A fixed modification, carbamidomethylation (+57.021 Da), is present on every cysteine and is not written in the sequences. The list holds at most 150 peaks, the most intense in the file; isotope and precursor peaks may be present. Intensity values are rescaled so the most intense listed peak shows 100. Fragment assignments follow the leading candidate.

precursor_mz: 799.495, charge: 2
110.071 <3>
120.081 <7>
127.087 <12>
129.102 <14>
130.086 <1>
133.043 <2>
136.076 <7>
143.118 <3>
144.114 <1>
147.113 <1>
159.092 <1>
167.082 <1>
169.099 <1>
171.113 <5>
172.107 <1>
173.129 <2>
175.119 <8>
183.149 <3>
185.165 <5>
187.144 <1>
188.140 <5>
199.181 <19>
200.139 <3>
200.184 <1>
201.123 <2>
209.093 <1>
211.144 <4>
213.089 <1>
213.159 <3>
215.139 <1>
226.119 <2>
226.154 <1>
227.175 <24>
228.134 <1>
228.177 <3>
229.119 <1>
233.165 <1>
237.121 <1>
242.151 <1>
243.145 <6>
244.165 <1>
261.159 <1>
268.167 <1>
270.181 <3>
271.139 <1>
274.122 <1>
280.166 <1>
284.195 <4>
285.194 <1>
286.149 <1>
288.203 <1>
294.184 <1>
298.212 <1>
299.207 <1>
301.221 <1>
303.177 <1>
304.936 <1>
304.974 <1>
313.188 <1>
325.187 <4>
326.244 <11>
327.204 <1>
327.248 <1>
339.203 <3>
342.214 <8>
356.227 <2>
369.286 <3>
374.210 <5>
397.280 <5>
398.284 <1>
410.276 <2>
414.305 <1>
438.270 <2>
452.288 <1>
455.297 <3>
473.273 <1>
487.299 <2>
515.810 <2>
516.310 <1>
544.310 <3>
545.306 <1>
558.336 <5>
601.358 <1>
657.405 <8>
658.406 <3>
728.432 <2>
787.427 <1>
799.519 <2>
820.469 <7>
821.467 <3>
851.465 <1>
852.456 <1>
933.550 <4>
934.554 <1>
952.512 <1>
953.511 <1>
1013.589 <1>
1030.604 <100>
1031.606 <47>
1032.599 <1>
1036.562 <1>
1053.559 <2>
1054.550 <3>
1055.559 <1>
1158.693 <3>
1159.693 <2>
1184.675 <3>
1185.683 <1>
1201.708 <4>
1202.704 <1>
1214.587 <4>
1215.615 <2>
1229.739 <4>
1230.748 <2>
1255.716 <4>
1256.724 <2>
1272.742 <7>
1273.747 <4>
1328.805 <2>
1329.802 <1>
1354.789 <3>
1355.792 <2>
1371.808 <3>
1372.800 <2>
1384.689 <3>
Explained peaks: y1 (175.119), y2 (303.177), y4 (487.299), y5 (558.336), y6 (657.405), y7 (820.469), y8 (933.550), y9 (1030.604), y9^2 (515.810), y10 (1201.708), y10^2 (601.358), y11 (1272.742), y12 (1371.808), b2 (227.175), b3 (326.244), b4 (397.280), y2-NH3 (286.149), y10-NH3 (1184.675), y11-NH3 (1255.716), y12-NH3 (1354.789), a2 (199.181), a4 (369.286), VA-CO internal (143.118), VA internal (171.113), PL-CO internal (183.149), IV-CO internal (185.165), PL internal (211.144), IV internal (213.159), AK(+43.01) internal (243.145), IVA internal (284.195), LAQ internal (313.188), VAK(+43.01) internal (342.214), PLY internal (374.210), IVAK(+43.01) internal (455.297), PLYV internal (473.273), PLYVA internal (544.310), K(+43.01)PLY internal (545.306), imm Y (136.076), a2+i (200.184), b2+i (228.177), b3+i (327.248), b4+i (398.284), y9^2+i (516.310), y6+i (658.406), y7+i (821.467), y8+i (934.554), y9+i (1031.606), y10-NH3+i (1185.683), y10+i (1202.704), y11-NH3+i (1256.724), y11+i (1273.747), y12-NH3+i (1355.792), y12+i (1372.800)
ID: IIVAK(+43.01)PLYVALAQR
Match confidence: 90%
Other candidates: nothing close
Formula: C75H128N20O18; Share of listed intensity explained: 73%; Backbone bonds with an ion: 11 of 13; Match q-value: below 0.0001; Stretches of unproven order: L11-A12

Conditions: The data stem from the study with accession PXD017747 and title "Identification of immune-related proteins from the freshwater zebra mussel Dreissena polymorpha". Derived from Dreissena polymorpha. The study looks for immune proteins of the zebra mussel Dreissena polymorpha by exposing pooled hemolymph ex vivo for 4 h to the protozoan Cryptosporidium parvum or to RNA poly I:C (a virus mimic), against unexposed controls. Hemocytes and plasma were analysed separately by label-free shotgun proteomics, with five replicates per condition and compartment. Proteins were proteolysed with trypsin. Run on Q Exactive HF.